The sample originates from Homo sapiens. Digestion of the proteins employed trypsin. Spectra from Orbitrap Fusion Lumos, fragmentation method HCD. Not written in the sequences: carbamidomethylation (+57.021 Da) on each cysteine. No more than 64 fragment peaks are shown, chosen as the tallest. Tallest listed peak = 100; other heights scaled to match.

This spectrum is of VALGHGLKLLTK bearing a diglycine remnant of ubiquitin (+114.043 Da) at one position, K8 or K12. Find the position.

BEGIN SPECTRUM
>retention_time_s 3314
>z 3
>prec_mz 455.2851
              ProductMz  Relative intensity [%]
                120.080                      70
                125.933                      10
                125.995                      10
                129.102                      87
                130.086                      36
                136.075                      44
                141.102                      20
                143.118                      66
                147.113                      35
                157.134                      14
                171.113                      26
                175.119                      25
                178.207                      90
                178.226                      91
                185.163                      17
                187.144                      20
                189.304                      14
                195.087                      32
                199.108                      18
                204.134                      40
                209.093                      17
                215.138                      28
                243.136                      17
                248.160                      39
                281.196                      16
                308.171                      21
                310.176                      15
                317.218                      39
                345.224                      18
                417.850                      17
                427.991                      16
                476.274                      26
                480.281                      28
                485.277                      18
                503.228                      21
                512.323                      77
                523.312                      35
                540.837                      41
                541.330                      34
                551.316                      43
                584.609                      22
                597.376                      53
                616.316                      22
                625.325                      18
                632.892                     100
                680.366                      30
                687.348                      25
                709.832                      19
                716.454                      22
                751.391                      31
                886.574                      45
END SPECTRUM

Agreement with y1 at 147.113 and y2 at 248.160 is found for K8 but not for K12. It is on K8, making the peptide VALGHGLK(+114.04)LLTK.

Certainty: 99%
Labelled peaks: 129.10 [y1-H2O], 130.09 [y1-NH3], 143.12 [a2], 147.11 [y1], 171.11 [b2], 248.16 [y2], 308.17 [internal LGH], 512.32 [y8^2], 540.84 [y9^2], 597.38 [y10^2], 632.89 [y11^2], 716.45 [y5], 886.57 [y7]